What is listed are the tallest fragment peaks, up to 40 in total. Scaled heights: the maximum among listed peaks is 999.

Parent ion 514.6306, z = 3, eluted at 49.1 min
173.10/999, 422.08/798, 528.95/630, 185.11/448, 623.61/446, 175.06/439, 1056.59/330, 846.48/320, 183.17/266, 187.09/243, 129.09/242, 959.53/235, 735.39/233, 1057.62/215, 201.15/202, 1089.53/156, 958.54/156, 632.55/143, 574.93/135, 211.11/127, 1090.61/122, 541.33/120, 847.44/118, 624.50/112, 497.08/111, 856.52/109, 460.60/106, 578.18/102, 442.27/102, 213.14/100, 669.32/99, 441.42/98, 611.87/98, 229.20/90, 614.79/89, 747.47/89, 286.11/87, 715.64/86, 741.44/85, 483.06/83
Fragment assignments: 747.47 [y6], 846.48 [y7 +V], 959.53 [y8 +I], 1056.59 [y9 +P], 528.95 [y9^2+], 201.15 [b2 +SL], 129.09 [y1-H2O], 183.17 [b2-H2O], 173.10 [a2], 578.18 [y10^2+ or b11^2+], 847.44 [y7 13C], 1057.62 [y9 13C]
Likeliest peptide: SLGEVPIVETELKK
Confidence in the match: 90%
Other possibilities: -
Modified residues: none | Precursor mass error: -0.8 ppm | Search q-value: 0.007 | Measured neutral mass: 1540.870 Da | Order taken from the database: S1-L2, G3-V5, E9-K14

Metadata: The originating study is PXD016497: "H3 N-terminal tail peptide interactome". Material from Xenopus laevis was analysed. Peptides were produced with trypsin as the protease. Fragmentation: HCD; instrument: Orbitrap Fusion. MS2 resolution: low (0.5 m/z tolerance).